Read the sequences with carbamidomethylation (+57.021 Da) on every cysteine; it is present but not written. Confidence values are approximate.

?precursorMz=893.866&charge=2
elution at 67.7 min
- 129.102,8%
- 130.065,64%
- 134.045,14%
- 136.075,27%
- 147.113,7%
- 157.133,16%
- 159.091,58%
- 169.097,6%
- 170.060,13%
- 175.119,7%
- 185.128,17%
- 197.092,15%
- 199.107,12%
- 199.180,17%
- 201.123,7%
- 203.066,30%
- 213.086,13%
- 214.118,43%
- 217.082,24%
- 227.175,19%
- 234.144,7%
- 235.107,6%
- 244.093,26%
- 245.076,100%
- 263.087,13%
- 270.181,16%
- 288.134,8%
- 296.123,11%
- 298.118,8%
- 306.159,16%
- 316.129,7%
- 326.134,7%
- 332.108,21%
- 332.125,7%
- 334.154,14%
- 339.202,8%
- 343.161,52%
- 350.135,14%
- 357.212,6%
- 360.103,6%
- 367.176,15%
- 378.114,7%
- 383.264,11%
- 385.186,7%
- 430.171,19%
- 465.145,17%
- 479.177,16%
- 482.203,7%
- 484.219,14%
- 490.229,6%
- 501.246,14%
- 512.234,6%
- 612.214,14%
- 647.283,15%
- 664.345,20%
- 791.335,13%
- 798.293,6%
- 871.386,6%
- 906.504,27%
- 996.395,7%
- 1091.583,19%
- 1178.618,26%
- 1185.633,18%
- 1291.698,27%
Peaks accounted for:
| m/z | ion |
|---|---|
| 134.045 | y1 +D |
| 263.087 | y2 +E |
| 378.114 | y3 +D |
| 465.145 | y4 +S |
| 612.214 | y5 +F |
| 798.293 | y6 +W |
| 996.395 | y8 +PT |
| 214.118 | b2 +VN |
| 343.161 | b3 +E |
| 791.335 | b6 +WFD |
| 245.076 | y2-H2O |
| 360.103 | y3-H2O |
| 197.092 | b2-NH3 |
| 326.134 | b3-NH3 |
| 332.108 | internal SDE |
| 332.125 | internal FSD-H2O |
| 350.135 | internal FSD |
| 367.176 | internal PTW-H2O |
| 385.186 | internal PTW |
| 430.171 | internal NEW |
| 479.177 | internal FSDE |
| 159.091 | immonium W |
Top hit: VNEWFDPTWFSDED
Match probability: 0.98
Modifications: none; Calculated mass: 1785.7158 Da; Share of listed intensity explained: 43%; Bond coverage: 9 of 13; From protein: Uncharacterized protein (COPRO5265_1216, B5Y9S5); Position in protein: 425-438; Species: Coprothermobacter proteolyticus; Order taken from the database: V1-N2, W4-D6, P7-T8

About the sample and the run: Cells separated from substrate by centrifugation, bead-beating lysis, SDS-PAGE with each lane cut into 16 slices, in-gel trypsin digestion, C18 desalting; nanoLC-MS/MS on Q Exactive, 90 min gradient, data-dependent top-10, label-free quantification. Sample conditions: organism: SEM1b microbial consortium (Ruminiclostridium thermocellum, Coprothermobacter proteolyticus, Methanothermobacter thermautotrophicus and others); material: cells from culture; medium: spruce cellulose medium; time: 13 h. The digesting enzyme was trypsin. Measured on Q Exactive (HCD).